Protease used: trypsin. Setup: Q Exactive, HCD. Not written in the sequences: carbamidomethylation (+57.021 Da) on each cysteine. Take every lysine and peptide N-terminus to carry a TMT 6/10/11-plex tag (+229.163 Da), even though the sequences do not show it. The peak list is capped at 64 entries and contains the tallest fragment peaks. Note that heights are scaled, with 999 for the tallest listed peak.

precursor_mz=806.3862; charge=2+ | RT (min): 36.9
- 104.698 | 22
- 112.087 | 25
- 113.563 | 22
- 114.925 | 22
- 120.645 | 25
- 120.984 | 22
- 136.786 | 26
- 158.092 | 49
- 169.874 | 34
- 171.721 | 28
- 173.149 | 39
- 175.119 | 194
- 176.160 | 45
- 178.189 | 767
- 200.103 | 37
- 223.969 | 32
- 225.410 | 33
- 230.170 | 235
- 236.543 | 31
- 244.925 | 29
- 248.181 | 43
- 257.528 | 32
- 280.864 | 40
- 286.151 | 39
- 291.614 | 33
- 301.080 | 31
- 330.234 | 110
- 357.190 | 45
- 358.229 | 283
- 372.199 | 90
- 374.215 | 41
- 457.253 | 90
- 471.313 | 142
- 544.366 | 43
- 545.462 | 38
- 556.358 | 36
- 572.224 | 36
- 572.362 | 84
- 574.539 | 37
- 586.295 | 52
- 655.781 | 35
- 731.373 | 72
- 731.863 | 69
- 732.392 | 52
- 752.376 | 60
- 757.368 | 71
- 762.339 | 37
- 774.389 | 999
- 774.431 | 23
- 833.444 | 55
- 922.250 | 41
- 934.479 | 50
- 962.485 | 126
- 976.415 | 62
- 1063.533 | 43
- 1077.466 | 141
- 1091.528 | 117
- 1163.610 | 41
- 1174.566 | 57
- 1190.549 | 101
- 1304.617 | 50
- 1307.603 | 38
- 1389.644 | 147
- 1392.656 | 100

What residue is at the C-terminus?
Arginine (R)

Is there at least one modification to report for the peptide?
Yes, namely oxidation on M8.

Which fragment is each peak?
112.09 immonium R-NH3 | 158.09 y1-NH3+ | 175.12 y1+ | 230.17 whole tag | 286.15 y2-NH3+ | 330.23 a1+ | 357.19 y3-NH3+ | 358.23 b1+ | 374.22 y3+ | 457.25 y4-CH4SO+ | 471.31 b2+ | 544.37 a3+ | 572.36 b3+ | 586.30 y5-CH4SO+ | 732.39 b4+ | 774.39 precursor-CH4SO++ | 833.44 b5+ | 962.49 b6+ | 976.42 y8-CH4SO+ | 1063.53 a7+ | 1077.47 y9-CH4SO+ | 1091.53 b7+ | 1174.57 b8-CH4SO+ | 1190.55 y10-CH4SO+

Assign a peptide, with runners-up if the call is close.
QLTCTEEM(+15.99)AQR, probability 99%

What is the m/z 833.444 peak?
m/z 833.444, ion b5+, the first 5 residues (QLTCT), charge 1+.

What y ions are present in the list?
y1 and y3.

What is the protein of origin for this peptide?
Na(+)/H(+) exchange regulatory cofactor NHE-RF2 (NHERF2, Q15599), residues 100 to 110.

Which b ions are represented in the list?
b1, b2, b3, b4, b5, b6 and b7.